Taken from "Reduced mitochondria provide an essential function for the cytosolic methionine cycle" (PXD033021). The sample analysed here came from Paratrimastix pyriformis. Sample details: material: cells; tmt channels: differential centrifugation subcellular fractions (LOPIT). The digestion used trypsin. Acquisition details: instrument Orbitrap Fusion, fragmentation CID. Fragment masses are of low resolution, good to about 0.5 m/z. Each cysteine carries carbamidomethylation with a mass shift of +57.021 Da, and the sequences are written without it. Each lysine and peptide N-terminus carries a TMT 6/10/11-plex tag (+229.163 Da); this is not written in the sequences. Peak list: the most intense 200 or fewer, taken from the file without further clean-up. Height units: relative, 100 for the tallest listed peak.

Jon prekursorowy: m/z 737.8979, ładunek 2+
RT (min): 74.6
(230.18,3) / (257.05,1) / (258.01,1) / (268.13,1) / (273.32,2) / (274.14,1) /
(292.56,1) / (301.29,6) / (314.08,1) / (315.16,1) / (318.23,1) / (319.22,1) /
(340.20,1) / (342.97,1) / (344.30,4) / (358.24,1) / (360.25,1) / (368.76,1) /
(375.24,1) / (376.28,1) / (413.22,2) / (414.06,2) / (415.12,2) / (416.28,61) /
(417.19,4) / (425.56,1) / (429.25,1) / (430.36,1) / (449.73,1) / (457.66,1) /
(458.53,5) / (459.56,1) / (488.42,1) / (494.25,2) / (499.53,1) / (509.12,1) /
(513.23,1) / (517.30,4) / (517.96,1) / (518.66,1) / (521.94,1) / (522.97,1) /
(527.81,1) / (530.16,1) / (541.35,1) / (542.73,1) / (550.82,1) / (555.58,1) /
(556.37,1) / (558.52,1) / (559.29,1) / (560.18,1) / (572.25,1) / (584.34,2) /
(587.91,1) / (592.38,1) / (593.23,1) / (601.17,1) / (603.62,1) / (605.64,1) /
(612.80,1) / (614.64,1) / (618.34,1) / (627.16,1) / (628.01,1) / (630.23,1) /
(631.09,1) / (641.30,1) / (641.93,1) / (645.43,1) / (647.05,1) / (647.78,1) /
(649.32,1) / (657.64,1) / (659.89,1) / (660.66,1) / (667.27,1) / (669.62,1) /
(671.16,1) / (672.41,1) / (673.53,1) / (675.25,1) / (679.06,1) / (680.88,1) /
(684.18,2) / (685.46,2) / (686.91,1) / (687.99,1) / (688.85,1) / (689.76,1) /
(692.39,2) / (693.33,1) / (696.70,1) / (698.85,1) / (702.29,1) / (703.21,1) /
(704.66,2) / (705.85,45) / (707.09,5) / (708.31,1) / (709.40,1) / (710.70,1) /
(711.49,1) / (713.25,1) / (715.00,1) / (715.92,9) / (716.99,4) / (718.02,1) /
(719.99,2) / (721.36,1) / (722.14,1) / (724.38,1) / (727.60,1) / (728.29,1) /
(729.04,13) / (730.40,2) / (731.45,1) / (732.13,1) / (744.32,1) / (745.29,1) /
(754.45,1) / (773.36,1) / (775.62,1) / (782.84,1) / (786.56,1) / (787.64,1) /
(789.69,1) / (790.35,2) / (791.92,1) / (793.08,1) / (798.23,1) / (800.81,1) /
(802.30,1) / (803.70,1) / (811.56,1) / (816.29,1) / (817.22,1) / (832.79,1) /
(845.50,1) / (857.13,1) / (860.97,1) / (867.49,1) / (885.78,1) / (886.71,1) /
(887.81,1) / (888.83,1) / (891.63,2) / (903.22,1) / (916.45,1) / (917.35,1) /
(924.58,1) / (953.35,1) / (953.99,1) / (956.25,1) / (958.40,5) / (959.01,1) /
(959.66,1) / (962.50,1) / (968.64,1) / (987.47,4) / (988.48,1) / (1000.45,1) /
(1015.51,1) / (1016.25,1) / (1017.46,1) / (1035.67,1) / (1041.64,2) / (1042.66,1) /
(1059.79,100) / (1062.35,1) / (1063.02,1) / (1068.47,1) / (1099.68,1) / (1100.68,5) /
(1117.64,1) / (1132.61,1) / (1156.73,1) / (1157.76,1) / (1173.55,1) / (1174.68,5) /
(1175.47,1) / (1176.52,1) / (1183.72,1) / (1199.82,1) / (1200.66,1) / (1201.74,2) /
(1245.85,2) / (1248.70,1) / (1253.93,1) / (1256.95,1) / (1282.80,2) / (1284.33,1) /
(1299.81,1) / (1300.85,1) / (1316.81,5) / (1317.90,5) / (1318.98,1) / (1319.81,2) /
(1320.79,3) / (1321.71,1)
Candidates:
1. ADPATCAAITVR [firm]
Modifications: only the fixed ones | Molecular formula: C59[13C]4H108N17[15N]O20S | Theoretical neutral mass: 1473.7813 Da | Backbone bonds with an ion: 6 of 11 | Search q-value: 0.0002 | Protein: Neuroblastoma-amplified sequence (PAPYR_3688, A0ABQ8UM75) | Measured neutral mass: 1473.781 Da | Residues whose order the peaks leave open: P3-A4, C6-A8, T10-R12
Fragment matches:
301.29	b1+
416.28	b2+
417.19	b2+ iso1
685.46	b5+
729.04	p-H2O++
891.63	y8+
987.47	b8+
988.48	b8+ iso1
1059.79	y10+
1100.68	b9+
1174.68	y11+